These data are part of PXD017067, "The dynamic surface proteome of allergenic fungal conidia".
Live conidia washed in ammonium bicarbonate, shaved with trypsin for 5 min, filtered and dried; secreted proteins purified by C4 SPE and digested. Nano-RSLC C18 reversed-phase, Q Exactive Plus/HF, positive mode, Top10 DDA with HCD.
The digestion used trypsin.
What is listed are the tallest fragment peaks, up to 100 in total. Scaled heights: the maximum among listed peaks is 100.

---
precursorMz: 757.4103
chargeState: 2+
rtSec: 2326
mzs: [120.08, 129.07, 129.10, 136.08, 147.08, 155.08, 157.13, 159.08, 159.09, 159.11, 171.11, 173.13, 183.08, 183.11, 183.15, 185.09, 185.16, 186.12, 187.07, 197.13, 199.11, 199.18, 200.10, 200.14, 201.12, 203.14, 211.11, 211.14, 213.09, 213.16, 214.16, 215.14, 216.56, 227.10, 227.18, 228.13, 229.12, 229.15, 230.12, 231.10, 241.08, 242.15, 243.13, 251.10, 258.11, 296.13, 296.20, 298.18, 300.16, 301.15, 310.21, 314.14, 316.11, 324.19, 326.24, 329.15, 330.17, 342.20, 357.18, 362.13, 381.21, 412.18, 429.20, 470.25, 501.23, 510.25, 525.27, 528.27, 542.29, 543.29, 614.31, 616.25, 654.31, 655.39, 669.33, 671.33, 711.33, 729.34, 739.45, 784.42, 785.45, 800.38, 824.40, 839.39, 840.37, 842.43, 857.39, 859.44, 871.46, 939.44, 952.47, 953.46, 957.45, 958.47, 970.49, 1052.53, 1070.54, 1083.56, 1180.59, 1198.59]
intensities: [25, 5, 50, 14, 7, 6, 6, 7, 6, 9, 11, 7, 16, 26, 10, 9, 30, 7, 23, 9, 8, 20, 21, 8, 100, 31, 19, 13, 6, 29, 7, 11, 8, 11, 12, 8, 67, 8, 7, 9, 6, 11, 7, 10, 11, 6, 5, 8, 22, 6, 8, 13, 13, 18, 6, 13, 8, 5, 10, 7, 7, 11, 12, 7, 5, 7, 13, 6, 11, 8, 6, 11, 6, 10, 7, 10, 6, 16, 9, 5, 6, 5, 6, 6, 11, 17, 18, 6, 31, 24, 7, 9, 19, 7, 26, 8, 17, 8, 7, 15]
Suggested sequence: EVLGEEGKDIQIIA, very high, 99%
Molecular formula: C66H112N16O24
Calculated mass: 1512.8035 Da
Bond coverage: 8 of 13
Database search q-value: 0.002
Neutral mass: 1512.806 Da
Ions assigned: 203.14 y2, 229.12 b2, 342.20 b3, 528.27 b5, 842.43 b8, 957.45 b9, 1070.54 b10, 1198.59 b11, 211.11 b2-H2O, 324.19 b3-H2O, 381.21 b4-H2O, 510.25 b5-H2O, 939.44 b9-H2O, 1052.53 b10-H2O, 1180.59 b11-H2O, 201.12 a2, 300.16 internal LGE, 316.11 internal GEE, 357.18 internal DIQ, 429.20 internal LGEE